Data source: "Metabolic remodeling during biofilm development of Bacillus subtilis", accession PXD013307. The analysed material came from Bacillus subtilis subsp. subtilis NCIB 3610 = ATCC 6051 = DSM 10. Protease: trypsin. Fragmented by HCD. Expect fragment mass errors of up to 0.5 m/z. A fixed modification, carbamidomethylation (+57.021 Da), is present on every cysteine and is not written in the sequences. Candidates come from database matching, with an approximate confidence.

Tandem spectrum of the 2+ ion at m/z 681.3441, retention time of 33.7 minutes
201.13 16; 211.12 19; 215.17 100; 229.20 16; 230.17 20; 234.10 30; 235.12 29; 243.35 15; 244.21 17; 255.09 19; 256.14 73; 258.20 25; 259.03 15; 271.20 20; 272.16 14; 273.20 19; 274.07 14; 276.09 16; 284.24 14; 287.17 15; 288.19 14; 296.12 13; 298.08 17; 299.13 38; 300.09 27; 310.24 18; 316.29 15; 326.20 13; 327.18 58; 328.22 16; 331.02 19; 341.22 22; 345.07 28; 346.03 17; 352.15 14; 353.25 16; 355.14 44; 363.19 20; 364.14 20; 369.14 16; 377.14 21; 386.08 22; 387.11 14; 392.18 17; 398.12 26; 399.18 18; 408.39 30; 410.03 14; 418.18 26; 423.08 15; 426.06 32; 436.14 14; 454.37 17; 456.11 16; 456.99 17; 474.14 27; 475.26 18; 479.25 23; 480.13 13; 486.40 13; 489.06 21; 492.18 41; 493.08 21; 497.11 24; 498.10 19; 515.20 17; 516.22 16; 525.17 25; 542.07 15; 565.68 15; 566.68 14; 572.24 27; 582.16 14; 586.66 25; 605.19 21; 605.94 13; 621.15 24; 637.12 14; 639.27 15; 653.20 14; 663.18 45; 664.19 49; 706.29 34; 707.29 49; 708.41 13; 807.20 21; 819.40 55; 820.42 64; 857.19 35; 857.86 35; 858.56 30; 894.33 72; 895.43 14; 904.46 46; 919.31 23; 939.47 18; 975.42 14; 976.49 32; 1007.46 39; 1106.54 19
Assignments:
| m/z | ion |
|---|---|
| 256.14 | b3 |
| 276.09 | y2 |
| 327.18 | a4 |
| 355.14 | b4 |
| 377.14 | y3 |
| 474.14 | y4-H2O |
| 492.18 | y4 |
| 621.15 | y5 |
| 807.20 | y7 |
| 894.33 | y8 |
| 895.43 | y8+i |
| 1007.46 | y9 |
| 1106.54 | y10 |
Peptide candidates:
1) ALAVLSADEDTEK [0.90]
Modified residues: none; Chemical formula: C57H96N14O24; Monoisotopic mass: 1360.6722 Da; Matched intensity: 19%; Protein match: Polyketide synthase PksM (pksM, P40872); Position in protein: 2837-2849; Taxon: Bacillus subtilis; Precursor neutral mass: 1360.674 Da